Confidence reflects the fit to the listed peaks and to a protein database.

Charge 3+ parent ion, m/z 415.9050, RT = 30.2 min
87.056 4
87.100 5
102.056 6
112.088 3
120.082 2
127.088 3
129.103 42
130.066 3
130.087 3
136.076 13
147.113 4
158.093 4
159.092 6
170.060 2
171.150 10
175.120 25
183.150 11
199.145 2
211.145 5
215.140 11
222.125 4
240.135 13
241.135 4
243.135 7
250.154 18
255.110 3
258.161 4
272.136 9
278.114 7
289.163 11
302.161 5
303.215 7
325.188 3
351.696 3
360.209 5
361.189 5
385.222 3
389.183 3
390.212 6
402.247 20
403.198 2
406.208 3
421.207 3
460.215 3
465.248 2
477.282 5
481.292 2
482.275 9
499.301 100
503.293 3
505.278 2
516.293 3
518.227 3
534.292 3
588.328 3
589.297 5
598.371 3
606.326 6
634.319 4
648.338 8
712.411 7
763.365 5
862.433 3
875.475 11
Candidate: IEKYNVPLNR 99%
Mods: none
Theoretical neutral mass: 1244.6877 Da
Error: +4.4 ppm
Bond coverage: 8 of 9
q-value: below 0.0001
Species: Homo sapiens
Order taken from the database: I1-E2
Fragment assignments: 87.06 is immonium N | 102.06 is immonium E | 112.09 is immonium R-NH3 | 136.08 is immonium Y | 158.09 is y1-NH3 | 175.12 is y1 | 183.15 is internal PL-CO | 211.15 is internal PL | 215.14 is a2 | 243.14 is b2 | 250.15 is y4 2+ | 272.14 is y2-NH3 | 278.11 is internal YN | 289.16 is y2 | 325.19 is internal PLN | 385.22 is y3-NH3 | 402.25 is y3 | 403.20 is internal EKY-H2O | 406.21 is internal KYN | 421.21 is internal EKY | 481.29 is y4-H2O | 482.28 is y4-NH3 | 499.30 is y4 | 505.28 is internal KYNV | 534.29 is b4 | 598.37 is y5 | 648.34 is b5 | 712.41 is y6 | 875.48 is y7

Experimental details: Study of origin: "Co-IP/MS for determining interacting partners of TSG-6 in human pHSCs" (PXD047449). The sample was obtained from Homo sapiens. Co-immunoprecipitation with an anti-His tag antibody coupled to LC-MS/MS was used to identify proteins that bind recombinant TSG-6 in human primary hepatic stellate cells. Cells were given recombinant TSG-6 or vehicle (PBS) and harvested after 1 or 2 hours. Experimental condition: material: primary hepatic stellate cells; treatment: recombinant His-tagged TSG-6; time: 2 h; extract: anti-His tag co-immunoprecipitation. Proteins were proteolysed with trypsin. Spectra were recorded on Orbitrap Fusion using HCD fragmentation.